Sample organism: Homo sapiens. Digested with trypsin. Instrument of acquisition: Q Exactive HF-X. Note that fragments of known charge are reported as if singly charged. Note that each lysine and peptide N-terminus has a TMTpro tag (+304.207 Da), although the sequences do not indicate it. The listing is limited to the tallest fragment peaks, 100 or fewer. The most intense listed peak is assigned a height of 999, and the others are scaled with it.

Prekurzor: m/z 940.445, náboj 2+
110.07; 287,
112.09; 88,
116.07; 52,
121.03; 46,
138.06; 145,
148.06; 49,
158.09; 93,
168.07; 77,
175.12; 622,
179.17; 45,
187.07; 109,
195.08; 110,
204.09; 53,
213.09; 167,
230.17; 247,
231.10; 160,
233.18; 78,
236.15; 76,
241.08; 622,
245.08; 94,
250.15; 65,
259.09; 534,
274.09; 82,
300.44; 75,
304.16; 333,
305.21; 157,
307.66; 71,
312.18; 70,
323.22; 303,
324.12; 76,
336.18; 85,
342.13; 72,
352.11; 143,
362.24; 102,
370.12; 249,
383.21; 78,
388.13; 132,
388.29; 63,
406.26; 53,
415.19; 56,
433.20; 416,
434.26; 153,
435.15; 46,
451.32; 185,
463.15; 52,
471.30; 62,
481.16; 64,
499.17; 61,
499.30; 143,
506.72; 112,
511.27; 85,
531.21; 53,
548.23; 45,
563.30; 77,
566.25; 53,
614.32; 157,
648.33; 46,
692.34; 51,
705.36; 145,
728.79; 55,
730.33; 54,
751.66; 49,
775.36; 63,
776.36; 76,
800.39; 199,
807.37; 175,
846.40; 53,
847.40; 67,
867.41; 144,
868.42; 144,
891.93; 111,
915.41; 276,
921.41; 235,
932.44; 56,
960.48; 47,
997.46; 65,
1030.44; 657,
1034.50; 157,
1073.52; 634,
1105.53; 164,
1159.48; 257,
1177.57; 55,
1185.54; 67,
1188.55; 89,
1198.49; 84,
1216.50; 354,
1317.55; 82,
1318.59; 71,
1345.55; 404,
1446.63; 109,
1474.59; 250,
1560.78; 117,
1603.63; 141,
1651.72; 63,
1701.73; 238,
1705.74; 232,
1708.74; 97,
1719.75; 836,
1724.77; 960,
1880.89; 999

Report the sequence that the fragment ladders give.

The uncharged mass of the precursor at m/z 940.445 (2+) is 1878.875 Da.

y series, reading in from the C-terminus, initial value water plus a proton (19.018):
y1 175.12: +156.10 = R
y2 304.16: +129.04 = E
y3 433.20: +129.04 = E
y4 548.23: +115.03 = D
y? 775.36: +227.13 = a gap consistent with A + R, or L/I + N, or Q + V
y? 846.40: +71.04 = A
y? 1073.52: +227.12 = a gap consistent with A + R, or L/I + N, or Q + V
y? 1188.55: +115.03 = D
y? 1446.63: +258.08 = tentatively E + E
Gap between the last y ion and the whole peptide (MH+): 433.25 = E with the terminal +304.21

Reading from the N-terminal end, the b series starts at a proton (1.007):
b1 434.26: +433.25 = E with the terminal +304.21
b2 563.30: +129.04 = E
b3 692.34: +129.04 = E
b4 807.37: +115.03 = D
b5 921.41: +114.04 = N
b6 1034.50: +113.09 = L/I
b7 1105.53: +71.03 = A

Together the steps give EEEDNLA[gap 227.13]DEER, with each open stretch written as its mass. L = Leu or Ile.

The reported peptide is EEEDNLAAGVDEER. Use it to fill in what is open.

227.13 = AGV (calculated 227.127)
Whole peptide: calculated 1878.877 Da, measured 1878.875.

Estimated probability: 99%
Identified fragments:
1073.52: y10
175.12: y1
433.20: y3
304.16: y2
921.41: b5
807.37: b4
1105.53: b7
305.21: tag ion
1034.50: b6
434.26: b1
1446.63: y13
158.09: y1-NH3
1188.55: y11
112.09: R-NH3 immonium
563.30: b2
775.36: y7
415.19: y3-H2O
846.40: y8
531.21: y4-NH3
406.26: a1
692.34: b3
548.23: y4